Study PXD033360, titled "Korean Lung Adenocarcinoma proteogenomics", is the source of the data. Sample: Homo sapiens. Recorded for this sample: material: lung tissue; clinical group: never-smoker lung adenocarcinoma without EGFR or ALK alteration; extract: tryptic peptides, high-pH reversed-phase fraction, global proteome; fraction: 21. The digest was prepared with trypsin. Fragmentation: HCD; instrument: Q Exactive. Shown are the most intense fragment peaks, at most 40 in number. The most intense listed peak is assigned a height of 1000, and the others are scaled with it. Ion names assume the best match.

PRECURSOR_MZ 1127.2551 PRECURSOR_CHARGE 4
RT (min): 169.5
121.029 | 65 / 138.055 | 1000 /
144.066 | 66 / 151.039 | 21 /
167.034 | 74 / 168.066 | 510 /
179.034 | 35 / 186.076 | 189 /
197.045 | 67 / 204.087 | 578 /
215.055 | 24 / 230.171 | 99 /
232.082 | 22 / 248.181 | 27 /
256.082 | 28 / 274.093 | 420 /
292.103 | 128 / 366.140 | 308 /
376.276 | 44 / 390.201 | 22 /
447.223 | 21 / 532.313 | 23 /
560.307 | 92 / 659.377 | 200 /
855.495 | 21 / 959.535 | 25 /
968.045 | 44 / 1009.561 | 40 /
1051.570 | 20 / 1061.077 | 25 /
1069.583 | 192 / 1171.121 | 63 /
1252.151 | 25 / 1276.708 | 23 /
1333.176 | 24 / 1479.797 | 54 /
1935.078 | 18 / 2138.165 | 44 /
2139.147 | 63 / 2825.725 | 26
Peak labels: 138.055 -> oxonium HexNAc fragment | 144.066 -> oxonium HexNAc fragment | 168.066 -> oxonium HexNAc-2H2O | 186.076 -> oxonium HexNAc-H2O | 204.087 -> oxonium HexNAc | 230.171 -> whole tag | 274.093 -> oxonium NeuAc-H2O | 292.103 -> oxonium NeuAc | 366.140 -> oxonium HexHexNAc | 376.276 -> y1 | 390.201 -> b1 | 447.223 -> b2 | 532.313 -> a3 | 560.307 -> b3 | 659.377 -> b4 | 855.495 -> b6 | 968.045 -> Y0++ | 1069.583 -> Y1++ | 1171.121 -> Y2++ | 1252.151 -> Y3++ | 1276.708 -> y9 | 1333.176 -> Y4++ | 1935.078 -> Y0 | 2138.165 -> Y1
Sequences that fit: {"(tmt)-C(cam)GLVPVLAENYN(HexNAc5Hex6NeuAc2)K(tmt) isolated at M+1": 0.90}
Modified residues: a TMT 6/10/11-plex tag on the N-terminus, carbamidomethylation on C1, an N-glycan of composition HexNAc5Hex6NeuAc2 on N12 and a TMT 6/10/11-plex tag on K13 | Matched intensity: 87% | Bonds covered: 6 of 12 | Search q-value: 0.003 | Protein match: Serotransferrin (TF, P02787) | Residues: 421-433 | Protein's organism: Homo sapiens